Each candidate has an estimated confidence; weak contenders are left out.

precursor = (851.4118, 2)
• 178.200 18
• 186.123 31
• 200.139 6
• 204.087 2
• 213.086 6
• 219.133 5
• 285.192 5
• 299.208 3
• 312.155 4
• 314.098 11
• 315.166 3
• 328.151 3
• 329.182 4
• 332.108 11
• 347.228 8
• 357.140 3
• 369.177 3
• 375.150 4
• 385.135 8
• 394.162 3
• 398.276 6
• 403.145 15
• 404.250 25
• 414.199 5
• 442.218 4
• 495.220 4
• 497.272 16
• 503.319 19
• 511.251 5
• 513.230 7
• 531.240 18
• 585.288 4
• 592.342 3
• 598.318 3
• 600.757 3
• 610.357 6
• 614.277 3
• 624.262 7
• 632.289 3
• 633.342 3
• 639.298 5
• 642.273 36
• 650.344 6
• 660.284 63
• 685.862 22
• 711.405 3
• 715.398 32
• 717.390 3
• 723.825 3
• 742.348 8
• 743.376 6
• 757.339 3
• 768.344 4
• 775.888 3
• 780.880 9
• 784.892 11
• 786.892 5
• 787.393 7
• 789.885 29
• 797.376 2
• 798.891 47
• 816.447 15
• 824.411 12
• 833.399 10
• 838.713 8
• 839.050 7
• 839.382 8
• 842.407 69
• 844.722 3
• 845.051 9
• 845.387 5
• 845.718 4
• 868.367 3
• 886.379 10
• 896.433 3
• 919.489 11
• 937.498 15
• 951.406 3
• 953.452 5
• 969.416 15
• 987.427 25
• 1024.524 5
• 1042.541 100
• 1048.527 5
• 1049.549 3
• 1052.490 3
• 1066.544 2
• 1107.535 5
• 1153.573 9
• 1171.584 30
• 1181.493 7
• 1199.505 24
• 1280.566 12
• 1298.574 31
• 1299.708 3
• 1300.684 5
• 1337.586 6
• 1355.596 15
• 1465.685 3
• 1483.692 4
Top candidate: ESDAKEPETPDVGKLS
Reliability: 0.99
Modified residues: none
Monoisotopic mass: 1700.8105 Da
Matched intensity: 79%
Bond coverage: 14 of 15
Species: Physcomitrium patens
Neutral mass: 1700.809 Da
Matched peaks: internal GK = 186.12; internal AK = 200.14; internal PD = 213.09; y2 = 219.13; internal VGK = 285.19; internal GKL = 299.21; internal PDV = 312.16; b3-H2O = 314.10; internal DAK = 315.17; internal PET = 328.15; internal AKE = 329.18; b3 = 332.11; y3 = 347.23; internal PDVG = 369.18; a4 = 375.15; b4-H2O = 385.14; internal VGKL = 398.28; b4 = 403.15; y4 = 404.25; internal PDVGK = 497.27; y5 = 503.32; b5-H2O = 513.23; b5 = 531.24; internal PDVGKL = 610.36; a6 = 632.29; internal PETPDV = 639.30; b6-H2O = 642.27; y12++ = 650.34; b6 = 660.28; y13++ = 685.86; y7 = 715.40; b14++ = 742.35; y14++ = 743.38; b7 = 757.34; y15++ = 786.89; y15++ iso1 = 787.39; b15-H2O++ = 789.89; b15++ = 798.89; y8 = 816.45; prec-H2O++ = 842.41; b8-H2O = 868.37; b8 = 886.38; b9-H2O = 969.42; b9 = 987.43; y10-H2O = 1024.52; y10 = 1042.54; y11-H2O = 1153.57; y11 = 1171.58; b11-H2O = 1181.49; b11 = 1199.51; b12-H2O = 1280.57; b12 = 1298.57; b13-H2O = 1337.59; b13 = 1355.60; b14-H2O = 1465.69; b14 = 1483.69

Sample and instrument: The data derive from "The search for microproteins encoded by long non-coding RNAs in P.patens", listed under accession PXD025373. The sample comes from Physcomitrium patens. Sample conditions: material: gametophore; extract: endogenous peptides. Undigested sample; no protease applied. Fragment spectra were generated by HCD and measured on Q Exactive HF.